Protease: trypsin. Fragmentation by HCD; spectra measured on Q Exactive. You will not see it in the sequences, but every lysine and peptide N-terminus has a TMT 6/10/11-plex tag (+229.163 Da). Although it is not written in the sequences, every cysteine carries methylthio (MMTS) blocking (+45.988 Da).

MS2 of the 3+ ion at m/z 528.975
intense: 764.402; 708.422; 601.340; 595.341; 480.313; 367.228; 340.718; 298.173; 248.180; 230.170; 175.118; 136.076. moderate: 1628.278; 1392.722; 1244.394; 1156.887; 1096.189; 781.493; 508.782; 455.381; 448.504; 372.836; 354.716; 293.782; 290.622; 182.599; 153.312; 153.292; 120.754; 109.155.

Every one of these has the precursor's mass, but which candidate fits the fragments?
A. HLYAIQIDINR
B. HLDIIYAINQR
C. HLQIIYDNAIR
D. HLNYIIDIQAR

B

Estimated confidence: 99%
Explained peaks:
| m/z | ion |
|---|---|
| 136.076 | immonium Y |
| 175.118 | y1 |
| 230.170 | cleaved tag |
| 298.173 | b3++ |
| 354.716 | b4++ |
| 367.228 | b1 |
| 480.313 | b2 |
| 595.341 | b3 |
| 601.340 | y5 |
| 708.422 | b4 |
| 764.402 | y6 |